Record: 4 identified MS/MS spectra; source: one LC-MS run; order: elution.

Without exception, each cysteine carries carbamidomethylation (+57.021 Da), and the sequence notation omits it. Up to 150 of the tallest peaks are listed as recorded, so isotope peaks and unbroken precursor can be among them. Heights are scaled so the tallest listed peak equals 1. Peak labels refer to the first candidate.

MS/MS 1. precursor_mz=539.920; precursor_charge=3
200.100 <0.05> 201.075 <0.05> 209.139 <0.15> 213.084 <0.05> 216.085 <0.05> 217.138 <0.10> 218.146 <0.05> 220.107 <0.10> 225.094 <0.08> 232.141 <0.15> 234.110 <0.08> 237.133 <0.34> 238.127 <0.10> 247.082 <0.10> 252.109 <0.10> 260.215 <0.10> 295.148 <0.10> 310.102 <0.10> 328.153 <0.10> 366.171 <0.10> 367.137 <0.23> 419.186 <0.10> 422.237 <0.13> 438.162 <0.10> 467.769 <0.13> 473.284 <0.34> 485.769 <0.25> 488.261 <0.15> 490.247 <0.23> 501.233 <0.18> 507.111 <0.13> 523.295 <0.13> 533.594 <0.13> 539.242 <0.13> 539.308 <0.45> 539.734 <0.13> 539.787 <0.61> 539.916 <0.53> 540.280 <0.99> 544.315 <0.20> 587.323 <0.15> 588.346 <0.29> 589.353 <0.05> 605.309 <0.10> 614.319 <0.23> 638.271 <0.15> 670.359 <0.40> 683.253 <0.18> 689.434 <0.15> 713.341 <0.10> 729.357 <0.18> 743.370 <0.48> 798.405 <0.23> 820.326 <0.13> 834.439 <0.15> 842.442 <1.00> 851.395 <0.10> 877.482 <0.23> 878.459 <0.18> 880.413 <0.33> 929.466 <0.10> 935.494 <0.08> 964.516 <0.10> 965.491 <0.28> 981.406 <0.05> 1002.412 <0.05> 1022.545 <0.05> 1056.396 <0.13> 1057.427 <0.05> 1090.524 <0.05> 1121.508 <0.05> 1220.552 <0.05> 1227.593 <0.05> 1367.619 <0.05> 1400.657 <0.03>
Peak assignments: y2 +AK at 218.146, y4 +GF at 422.237, y5 +T at 523.295, y6 +F at 670.359, y7 +Q at 798.405, b3 +GGH at 252.109, b4 +D at 367.137, b9 at 820.326, prec^3 at 539.916
Possible peptides:
1) GGHDAGTSHQFTGFAK (confidence 90%)
Formula: C70H100N22O23; Calculated monoisotopic mass: 1616.7332 Da; Backbone bonds with an ion: 7 of 15; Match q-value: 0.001; Residues whose order the peaks leave open: G1-H3, A5-H9, G13-F14, A15-K16

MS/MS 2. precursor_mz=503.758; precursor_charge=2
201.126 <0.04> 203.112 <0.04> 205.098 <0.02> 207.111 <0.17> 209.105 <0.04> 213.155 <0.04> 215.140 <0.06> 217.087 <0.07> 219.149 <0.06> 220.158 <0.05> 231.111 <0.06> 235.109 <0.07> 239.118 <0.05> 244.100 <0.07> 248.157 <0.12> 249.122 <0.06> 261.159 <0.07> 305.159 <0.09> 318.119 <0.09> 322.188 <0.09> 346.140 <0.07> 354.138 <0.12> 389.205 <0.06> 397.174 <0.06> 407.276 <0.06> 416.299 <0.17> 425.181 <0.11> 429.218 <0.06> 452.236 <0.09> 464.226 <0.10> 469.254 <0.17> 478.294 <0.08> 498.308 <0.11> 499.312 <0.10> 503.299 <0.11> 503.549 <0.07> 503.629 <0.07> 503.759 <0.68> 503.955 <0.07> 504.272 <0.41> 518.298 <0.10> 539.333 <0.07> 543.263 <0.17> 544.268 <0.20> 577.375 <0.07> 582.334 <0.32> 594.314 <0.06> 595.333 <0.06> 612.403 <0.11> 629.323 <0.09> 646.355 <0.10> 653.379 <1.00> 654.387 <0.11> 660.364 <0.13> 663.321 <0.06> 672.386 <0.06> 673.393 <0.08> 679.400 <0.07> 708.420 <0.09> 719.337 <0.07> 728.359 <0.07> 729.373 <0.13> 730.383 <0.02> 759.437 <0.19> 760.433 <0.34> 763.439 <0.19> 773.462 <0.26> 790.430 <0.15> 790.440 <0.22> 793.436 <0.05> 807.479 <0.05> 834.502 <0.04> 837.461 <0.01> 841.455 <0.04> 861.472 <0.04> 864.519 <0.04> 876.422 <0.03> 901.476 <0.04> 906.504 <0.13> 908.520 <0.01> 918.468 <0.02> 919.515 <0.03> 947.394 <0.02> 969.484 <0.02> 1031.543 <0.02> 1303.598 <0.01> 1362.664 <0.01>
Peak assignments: y2 +FR at 322.188, y3 +F at 469.254, y4 +I at 582.334, y5 +A at 653.379, y6 +H at 790.440, b3 +DTH at 354.138, b4 +A at 425.181, y2-NH3 at 305.159, y3-NH3 at 452.236, prec^2 at 503.759, y5+i at 654.387
Possible peptides:
1) DTHAIFFR (confidence 99%)
Formula: C47H67N13O12; Calculated monoisotopic mass: 1005.5032 Da; Backbone bonds with an ion: 5 of 7; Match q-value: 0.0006; Residues whose order the peaks leave open: D1-T2, F7-R8

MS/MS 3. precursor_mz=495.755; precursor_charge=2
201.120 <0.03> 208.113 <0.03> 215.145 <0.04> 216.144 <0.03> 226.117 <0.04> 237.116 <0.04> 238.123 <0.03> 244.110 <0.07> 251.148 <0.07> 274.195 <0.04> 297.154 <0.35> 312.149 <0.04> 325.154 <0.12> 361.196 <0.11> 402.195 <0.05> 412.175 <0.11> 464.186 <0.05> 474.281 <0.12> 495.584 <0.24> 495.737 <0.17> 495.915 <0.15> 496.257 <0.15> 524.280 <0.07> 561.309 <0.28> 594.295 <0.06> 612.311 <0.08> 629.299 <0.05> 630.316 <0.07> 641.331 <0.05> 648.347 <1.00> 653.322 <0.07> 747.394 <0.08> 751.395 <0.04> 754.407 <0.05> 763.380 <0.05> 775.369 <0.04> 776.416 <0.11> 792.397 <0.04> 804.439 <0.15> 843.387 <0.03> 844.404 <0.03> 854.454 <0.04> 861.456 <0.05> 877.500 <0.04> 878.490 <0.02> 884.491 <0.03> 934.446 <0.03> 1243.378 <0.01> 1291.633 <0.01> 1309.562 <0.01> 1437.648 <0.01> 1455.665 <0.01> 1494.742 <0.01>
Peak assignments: y2 +WR at 361.196, y3 +L at 474.281, y4 +S at 561.309, y5 +S at 648.347, y7 +GV at 804.439, y8 +G at 861.456, b7 at 630.316, b4-H2O at 325.154, b5-H2O at 412.175, b7-H2O at 612.311
Possible peptides:
1) EGGVSSLWR (confidence 99%)
Formula: C43H67N13O14; Calculated monoisotopic mass: 989.4930 Da; Backbone bonds with an ion: 6 of 8; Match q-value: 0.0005; Residues whose order the peaks leave open: G3-V4, W8-R9

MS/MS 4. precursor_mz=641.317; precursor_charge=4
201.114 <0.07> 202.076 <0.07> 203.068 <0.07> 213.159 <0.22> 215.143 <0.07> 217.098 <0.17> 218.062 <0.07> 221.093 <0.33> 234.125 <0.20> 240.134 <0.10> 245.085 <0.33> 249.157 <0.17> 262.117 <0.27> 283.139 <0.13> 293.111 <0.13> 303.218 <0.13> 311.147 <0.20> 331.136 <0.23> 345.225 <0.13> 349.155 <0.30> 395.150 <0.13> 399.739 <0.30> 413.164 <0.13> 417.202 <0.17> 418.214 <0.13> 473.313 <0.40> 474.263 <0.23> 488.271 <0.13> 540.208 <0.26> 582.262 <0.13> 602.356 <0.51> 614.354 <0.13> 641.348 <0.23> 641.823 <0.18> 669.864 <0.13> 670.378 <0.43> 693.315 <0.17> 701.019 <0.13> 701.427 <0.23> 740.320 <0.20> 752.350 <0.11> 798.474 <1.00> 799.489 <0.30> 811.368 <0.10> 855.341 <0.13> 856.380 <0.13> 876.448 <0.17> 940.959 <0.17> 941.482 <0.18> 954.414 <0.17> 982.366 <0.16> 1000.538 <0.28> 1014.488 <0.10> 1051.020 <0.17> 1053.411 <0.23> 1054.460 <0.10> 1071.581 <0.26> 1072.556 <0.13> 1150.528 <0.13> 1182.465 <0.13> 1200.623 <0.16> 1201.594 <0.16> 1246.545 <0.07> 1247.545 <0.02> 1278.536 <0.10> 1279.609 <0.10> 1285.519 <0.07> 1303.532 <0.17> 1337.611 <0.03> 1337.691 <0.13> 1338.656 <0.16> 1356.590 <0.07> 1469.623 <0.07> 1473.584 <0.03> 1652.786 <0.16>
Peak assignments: y2 +RK at 303.218, y4 +AV at 473.313, y5 +E at 602.356, y6 +V at 701.427, y7 +P at 798.474, y7^2 at 399.739, y9 +SD at 1000.538, y10 +A at 1071.581, y11 +E at 1200.623, y12 +H at 1337.691, y16^2 at 876.448, y17^2 +E at 940.959, y19^2 +GY at 1051.020, y19^3 at 701.019, b2 +FN at 262.117, b3 +S at 349.155, b7 at 811.368, b3-H2O at 331.136, a2 at 234.125
Possible peptides:
1) FNSLGYEVDSIHEASDPVEAVRK (confidence 99%)
Formula: C112H172N30O39; Calculated monoisotopic mass: 2561.2398 Da; Backbone bonds with an ion: 14 of 22; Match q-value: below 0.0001; Residues whose order the peaks leave open: F1-N2, G5-Y6, V8-I11, S15-D16, A20-V21, R22-K23

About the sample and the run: Species: Oncorhynchus mykiss. The proteins underwent trypsin digestion. What were the spectra measured on? TripleTOF 5600.